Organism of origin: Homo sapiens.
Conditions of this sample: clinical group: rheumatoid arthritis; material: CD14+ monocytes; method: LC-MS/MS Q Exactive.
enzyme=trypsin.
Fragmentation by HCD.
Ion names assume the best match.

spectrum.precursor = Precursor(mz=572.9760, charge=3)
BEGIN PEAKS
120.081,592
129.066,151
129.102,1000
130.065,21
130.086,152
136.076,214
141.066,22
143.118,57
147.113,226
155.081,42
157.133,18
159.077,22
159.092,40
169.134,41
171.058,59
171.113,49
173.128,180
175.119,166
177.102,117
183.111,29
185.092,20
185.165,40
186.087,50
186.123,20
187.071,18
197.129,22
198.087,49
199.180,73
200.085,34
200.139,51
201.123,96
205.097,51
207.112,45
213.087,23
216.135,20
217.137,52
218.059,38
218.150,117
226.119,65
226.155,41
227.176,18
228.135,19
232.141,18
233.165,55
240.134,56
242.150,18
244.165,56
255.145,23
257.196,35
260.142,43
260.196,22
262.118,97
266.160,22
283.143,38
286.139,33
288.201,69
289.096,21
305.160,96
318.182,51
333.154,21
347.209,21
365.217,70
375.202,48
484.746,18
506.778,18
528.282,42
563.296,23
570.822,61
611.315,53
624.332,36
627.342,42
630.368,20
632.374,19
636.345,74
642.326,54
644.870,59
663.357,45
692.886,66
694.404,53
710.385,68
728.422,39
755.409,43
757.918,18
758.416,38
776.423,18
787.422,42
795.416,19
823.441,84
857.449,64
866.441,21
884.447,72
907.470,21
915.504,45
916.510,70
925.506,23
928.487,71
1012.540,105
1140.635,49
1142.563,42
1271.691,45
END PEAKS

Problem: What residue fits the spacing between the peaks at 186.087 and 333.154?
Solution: The peaks are 147.067 apart, matching phenylalanine (F) with residue mass 147.068.

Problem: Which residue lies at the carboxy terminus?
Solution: The residue is lysine (K).

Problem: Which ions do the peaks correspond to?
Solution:
y1	147.113
y2	218.150
y3	365.217
y3 2+	183.111
y4	528.282
y5	642.326
y6	755.409
y7	884.447
y8	1012.540
y8 2+	506.778
y9	1140.635
y9 2+	570.822
y10	1271.691
y10 2+	636.345
y11 2+	692.886
y14 2+	823.441
b2	129.066
b3	186.087
b4	333.154
y1-H2O	129.102
y1-NH3	130.086
y2-H2O	200.139
y2-NH3	201.123
y3-H2O	347.209
y7-H2O	866.441
y10-H2O 2+	627.342
y12-NH3 2+	757.918
a4	305.160
int GGF	262.118
int GFL	318.182
int GGFL	375.202
F immonium	120.081
Y immonium	136.076

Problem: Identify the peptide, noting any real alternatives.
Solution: AGGFLMKKELNYFAK
Posterior probability: 99%

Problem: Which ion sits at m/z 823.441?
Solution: m/z 823.441: y14 2+, the last 14 residues (GGFLMKKELNYFAK), charge 2+.

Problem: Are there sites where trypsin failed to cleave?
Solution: n = 2; after K7 and K8.